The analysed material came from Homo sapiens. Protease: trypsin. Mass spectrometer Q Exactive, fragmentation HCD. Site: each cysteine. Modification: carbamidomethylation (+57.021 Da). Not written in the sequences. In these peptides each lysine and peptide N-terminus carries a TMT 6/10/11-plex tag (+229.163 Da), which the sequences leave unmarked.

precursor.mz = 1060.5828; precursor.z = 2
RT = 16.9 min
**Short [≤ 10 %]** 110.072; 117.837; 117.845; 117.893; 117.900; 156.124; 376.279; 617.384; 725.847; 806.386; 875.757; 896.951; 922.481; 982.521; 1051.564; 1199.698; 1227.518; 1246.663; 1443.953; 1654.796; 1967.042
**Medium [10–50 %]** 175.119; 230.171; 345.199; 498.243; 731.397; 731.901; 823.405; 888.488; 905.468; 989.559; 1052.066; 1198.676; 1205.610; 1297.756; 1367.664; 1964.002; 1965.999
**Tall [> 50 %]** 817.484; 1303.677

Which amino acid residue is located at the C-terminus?
Arginine, i.e. R.

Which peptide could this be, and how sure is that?
DKDGPQVVPVEGHER (prob. 0.99)

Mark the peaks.
  110.072 immonium H
  175.119 y1
  230.171 intact tag
  345.199 b1
  498.243 y4
  806.386 y7-NH3
  817.484 b3
  823.405 y7
  888.488 y14++
  922.481 y8
  1051.564 precursor-H2O++
  1052.066 precursor-NH3++
  1198.676 b7
  1246.663 y11
  1297.756 b8
  1303.677 y12

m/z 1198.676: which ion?
For m/z 1198.676, the assignment is b7: the first 7 residues (DKDGPQV), charge 1+.

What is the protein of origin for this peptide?
Tenascin-X (TNXB, P22105), residues 1710 to 1724.

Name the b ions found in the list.
b1, b3, b7 and b8.